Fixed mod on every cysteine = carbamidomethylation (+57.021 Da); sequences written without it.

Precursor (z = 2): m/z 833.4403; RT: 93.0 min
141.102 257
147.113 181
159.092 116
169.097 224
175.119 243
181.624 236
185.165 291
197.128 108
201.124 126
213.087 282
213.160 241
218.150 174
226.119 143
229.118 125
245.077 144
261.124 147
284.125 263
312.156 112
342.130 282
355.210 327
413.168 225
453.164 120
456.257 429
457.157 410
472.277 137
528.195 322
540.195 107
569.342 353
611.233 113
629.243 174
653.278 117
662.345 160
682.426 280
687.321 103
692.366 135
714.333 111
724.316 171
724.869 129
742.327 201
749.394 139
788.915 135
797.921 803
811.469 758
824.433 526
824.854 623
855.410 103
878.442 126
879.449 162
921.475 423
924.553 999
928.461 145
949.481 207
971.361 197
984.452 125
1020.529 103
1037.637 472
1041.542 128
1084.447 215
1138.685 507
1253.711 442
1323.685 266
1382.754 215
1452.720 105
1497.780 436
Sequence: APDEDTLIELLTHAK
How sure: high
Next best: none found
PTMs: none
Monoisotopic mass: 1664.8621 Da
Backbone bonds with an ion: 14 of 14
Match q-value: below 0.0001
Stretches of unproven order: none
Peak identities: a2 141.102 | y1 147.113 | b2 169.097 | y2-NH3 201.124 | int. PD 213.087 | y2 218.150 | int. DE 245.077 | b3 284.125 | int. PDE 342.130 | y3 355.210 | b4 413.168 | y4 456.257 | int. PDED 457.157 | b5 528.195 | y5 569.342 | b6-H2O 611.233 | b6 629.243 | y6 682.426 | a7 714.333 | b7-H2O 724.316 | b13(2+) 724.869 | b7 742.327 | y13(2+) 749.394 | y14-H2O(2+) 788.915 | y14(2+) 797.921 | y7 811.469 | p-H2O(2+) 824.433 | b8 855.410 | y8 924.553 | b9 984.452 | y9 1037.637 | y10 1138.685 | y11 1253.711 | y12 1382.754 | y13 1497.780

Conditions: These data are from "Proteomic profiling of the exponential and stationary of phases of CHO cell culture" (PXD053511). The sample comes from Cricetulus griseus. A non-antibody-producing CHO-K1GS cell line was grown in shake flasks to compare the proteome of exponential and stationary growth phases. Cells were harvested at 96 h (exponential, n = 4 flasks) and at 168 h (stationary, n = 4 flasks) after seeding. The proteins were cleaved with trypsin. Acquisition details: instrument Orbitrap Eclipse, fragmentation HCD.